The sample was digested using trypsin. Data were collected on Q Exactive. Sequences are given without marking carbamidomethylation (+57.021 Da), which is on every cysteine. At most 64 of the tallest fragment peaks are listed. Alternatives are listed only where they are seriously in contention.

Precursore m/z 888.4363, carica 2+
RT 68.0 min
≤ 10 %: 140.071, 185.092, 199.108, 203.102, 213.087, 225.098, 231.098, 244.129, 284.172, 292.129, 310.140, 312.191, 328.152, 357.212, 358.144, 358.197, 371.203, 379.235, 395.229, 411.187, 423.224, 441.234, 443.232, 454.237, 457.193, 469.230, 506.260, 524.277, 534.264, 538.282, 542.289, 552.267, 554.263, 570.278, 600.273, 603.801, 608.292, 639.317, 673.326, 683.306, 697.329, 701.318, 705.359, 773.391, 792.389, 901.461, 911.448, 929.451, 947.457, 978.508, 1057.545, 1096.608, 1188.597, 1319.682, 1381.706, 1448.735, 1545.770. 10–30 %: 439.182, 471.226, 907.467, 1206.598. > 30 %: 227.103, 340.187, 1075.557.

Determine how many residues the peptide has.
15 amino acid residues.

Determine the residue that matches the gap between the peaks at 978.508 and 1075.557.
The difference is 97.049, which corresponds to proline (P), residue mass 97.053.

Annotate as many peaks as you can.
199.108 internal TP
203.102 a2+
213.087 b2-H2O+
225.098 internal SH
227.103 internal PE
231.098 b2+
284.172 y2+
310.140 b3-H2O+
328.152 b3+
340.187 internal PEL
371.203 y3+
379.235 internal PAPI
439.182 b4-H2O+
441.234 internal TPEL
454.237 y7++
457.193 b4+
471.226 internal PELM
534.264 y4+
538.282 y9++
552.267 b5-H2O+
570.278 b5+
603.801 y10++
639.317 internal PELMPA
673.326 a6+
683.306 b6-H2O+
697.329 y5+
701.318 b6+
705.359 internal PAPIYY
773.391 y13++
907.467 y7+
978.508 y8+
1057.545 y9-H2O+
1075.557 y9+
1188.597 y10-H2O+
1206.598 y10+
1319.682 y11+
1448.735 y12+
1545.770 y13+

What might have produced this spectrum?
ETPELMPAPIYYSHK
Match confidence: 99%
Other contenders: n/a

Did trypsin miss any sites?
Zero.

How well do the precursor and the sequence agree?
theoretical_mz=888.4373; error=-1.1 ppm.

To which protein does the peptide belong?
Methionine adenosyltransferase (EHO51_04660, A0A3G8M4X0, Methylocystis rosea), residues 139 to 153; it is shared, with other genes numbering 1.